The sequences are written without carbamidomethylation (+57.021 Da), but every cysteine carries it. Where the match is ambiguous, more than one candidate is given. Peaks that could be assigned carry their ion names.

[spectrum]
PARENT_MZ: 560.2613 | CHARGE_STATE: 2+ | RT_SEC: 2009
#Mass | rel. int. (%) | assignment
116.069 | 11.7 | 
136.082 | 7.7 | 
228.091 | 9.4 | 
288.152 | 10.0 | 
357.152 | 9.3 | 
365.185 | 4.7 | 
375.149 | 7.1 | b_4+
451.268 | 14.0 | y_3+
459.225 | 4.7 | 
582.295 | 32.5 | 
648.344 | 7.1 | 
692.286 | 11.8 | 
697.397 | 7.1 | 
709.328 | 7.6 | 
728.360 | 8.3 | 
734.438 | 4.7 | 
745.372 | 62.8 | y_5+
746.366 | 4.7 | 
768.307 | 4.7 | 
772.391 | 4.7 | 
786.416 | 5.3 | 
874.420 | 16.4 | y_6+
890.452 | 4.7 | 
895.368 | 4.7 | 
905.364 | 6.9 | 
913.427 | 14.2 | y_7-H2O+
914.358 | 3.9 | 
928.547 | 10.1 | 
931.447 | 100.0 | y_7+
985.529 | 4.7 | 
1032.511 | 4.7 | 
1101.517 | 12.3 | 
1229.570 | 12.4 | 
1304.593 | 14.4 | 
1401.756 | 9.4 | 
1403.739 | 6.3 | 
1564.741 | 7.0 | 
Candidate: STGEYMYIR
Confidence in the match: confident, 99%
Not ruled out: none close
Theoretical neutral mass: 1118.5066 Da
Error: +1.3 ppm
Bonds covered: 4 of 8
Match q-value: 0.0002
Protein match: Cubilin (Cubn, Q9JLB4)
Location: 2064-2072
Measured neutral mass: 1118.508 Da
Order not shown by the fragments: S1-T2, Y5-M6, Y7-R9

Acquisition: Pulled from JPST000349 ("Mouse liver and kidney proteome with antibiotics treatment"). In terms of species, the sample is from Mus musculus. Proteins were cut into peptides with trypsin. Note that the instrument was TripleTOF 5600.